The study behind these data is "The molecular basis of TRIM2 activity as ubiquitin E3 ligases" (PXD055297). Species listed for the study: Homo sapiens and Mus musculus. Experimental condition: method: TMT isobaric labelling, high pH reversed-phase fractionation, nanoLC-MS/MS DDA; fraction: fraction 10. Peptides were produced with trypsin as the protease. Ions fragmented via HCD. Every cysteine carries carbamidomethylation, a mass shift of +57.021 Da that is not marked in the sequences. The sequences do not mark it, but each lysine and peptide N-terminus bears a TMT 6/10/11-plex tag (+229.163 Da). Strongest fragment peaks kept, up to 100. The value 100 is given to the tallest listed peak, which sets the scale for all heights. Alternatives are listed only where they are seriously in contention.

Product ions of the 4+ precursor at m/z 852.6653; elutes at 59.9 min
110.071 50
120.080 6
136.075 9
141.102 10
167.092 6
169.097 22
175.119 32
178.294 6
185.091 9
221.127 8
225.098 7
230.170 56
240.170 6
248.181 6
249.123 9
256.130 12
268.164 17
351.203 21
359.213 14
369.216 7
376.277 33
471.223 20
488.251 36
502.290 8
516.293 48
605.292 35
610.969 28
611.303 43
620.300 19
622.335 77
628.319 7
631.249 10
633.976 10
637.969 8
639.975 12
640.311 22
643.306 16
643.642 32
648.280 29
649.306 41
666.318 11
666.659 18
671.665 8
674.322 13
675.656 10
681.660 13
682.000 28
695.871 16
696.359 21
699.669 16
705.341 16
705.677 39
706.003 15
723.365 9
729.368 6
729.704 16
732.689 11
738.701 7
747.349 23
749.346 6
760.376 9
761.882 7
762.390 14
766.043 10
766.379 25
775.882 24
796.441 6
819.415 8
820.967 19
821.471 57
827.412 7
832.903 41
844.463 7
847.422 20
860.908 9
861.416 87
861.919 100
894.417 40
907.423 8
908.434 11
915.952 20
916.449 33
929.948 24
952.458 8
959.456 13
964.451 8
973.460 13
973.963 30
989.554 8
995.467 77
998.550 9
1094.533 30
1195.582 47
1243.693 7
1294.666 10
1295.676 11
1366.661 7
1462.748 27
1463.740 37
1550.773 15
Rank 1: EEGEKPDFCNGHSPAVTVTFVCPSER
Est. probability: 99%
Calculated mass: 3406.6328 Da | Mass error: -0.2 ppm | Share of listed intensity explained: 64% | Bond coverage: 20 of 25 | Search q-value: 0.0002 | Observed mass: 3406.632 Da
Annotation: 861.919 = b11 2+ isotope | 861.416 = b11 2+ | 995.467 = y8 | 622.335 = b7 2+ | 230.170 = whole tag | 110.071 = imm(H) | 516.293 = b5 2+ | 1195.582 = y10 | 649.306 = b13 3+ | 832.903 = b10 2+ | 894.417 = y7 | 705.677 = b15 3+ isotope | 1463.740 = y13 isotope | 488.251 = b2 | 175.119 = y1 | 1094.533 = y9 | 973.963 = b13 2+ isotope | 648.280 = y5 | 682.000 = b14 3+ isotope | 1462.748 = y13 | 766.379 = y14-H2O 2+ | 929.948 = b12 2+ | 775.882 = b9 2+ | 747.349 = y6 | 169.097 = internal-PA | 471.223 = y4-NH3 | 620.300 = b12 3+ | 268.164 = internal-PAV | 695.871 = b8 2+ | 705.341 = b15 3+ | 1550.773 = b9 | 359.213 = b1 | 674.322 = b4 | 681.660 = b14 3+ | 973.460 = b13 2+ | 256.130 = internal-SPA | 1295.676 = y11 isotope | 631.249 = y5-NH3 | 141.102 = internal-PA-CO | 1294.666 = y11 | 723.365 = y13-NH3 2+ | 249.123 = internal-TF | 185.091 = internal-SP | 221.127 = internal-TF-CO | 964.451 = b13-H2O 2+ | 369.216 = internal-PAVT | 225.098 = internal-HS | 120.080 = imm(F)